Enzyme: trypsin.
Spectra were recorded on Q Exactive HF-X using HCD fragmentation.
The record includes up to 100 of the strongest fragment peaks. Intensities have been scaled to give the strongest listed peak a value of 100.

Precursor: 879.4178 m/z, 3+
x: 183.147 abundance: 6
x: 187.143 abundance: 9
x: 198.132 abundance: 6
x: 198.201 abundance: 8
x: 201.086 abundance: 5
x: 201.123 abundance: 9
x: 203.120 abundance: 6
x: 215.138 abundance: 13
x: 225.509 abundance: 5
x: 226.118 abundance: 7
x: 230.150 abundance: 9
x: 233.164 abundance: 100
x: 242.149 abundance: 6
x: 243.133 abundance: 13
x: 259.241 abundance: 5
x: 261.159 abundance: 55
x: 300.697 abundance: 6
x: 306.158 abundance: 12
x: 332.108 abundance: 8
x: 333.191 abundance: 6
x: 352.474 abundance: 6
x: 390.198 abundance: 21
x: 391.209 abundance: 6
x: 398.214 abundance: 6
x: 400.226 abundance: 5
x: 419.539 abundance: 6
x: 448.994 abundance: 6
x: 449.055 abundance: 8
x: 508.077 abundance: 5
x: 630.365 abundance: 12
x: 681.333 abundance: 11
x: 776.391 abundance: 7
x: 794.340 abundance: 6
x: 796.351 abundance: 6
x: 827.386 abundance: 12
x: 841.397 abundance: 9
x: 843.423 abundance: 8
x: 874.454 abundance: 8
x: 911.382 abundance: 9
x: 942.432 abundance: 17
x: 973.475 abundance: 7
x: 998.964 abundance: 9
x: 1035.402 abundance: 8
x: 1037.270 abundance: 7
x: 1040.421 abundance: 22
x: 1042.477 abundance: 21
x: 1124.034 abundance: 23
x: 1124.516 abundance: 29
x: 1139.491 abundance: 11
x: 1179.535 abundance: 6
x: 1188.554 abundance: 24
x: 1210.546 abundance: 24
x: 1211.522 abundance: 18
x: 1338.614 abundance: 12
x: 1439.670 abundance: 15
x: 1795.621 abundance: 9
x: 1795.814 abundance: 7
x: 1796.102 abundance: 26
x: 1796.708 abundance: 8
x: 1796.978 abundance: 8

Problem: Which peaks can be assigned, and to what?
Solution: 187.143 is int. IT-CO | 201.123 is int. SI | 215.138 is int. IT | 230.150 is int. TK | 233.164 is a2 | 243.133 is int. LE | 261.159 is b2 | 306.158 is y2 | 332.108 is int. SDE | 390.198 is b3 | 681.333 is y5 | 796.351 is y6 | 841.397 is y14²⁺ | 911.382 is y7 | 942.432 is y16²⁺ | 998.964 is y17²⁺ | 1040.421 is y8 | 1042.477 is y18²⁺ | 1124.034 is y19²⁺ | 1139.491 is y9 | 1179.535 is b10-H2O | 1188.554 is y20²⁺ | 1210.546 is y10 | 1338.614 is y11 | 1439.670 is y12

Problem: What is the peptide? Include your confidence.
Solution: FLEYSISDEITKAVEDDFVEMR
Estimated probability: 99%

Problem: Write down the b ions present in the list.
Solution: b2 and b3.